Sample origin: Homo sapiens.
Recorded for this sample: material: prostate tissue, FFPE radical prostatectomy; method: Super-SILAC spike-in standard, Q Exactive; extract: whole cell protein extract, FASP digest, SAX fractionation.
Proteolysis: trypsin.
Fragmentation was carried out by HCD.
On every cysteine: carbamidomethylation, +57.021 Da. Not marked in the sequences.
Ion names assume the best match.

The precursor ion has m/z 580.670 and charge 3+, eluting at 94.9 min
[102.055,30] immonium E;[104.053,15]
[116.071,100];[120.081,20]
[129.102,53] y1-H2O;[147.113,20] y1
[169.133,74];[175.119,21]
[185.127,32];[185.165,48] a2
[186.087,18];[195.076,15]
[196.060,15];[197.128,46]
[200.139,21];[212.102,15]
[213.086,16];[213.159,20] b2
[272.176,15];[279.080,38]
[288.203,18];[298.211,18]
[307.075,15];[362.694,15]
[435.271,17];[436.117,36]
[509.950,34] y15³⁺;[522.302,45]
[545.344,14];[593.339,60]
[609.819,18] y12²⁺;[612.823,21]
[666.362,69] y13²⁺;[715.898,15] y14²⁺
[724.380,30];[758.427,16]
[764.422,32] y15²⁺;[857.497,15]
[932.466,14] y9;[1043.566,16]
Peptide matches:
1) LVPVLSAKAAQASDLEK - 90%
Modifications: none
Chemical formula: C77H134N20O25
Calculated monoisotopic mass: 1738.9829 Da
Explained intensity: 31%
Backbone bonds with an ion: 6 of 16
Protein match: Transaldolase (TALDO1, P37837)
Position in protein: 270-286
Protein's organism: Homo sapiens
Precursor neutral mass: 1738.988 Da
Residues the ladder does not order: L1-V2, S6-K8, A9-E16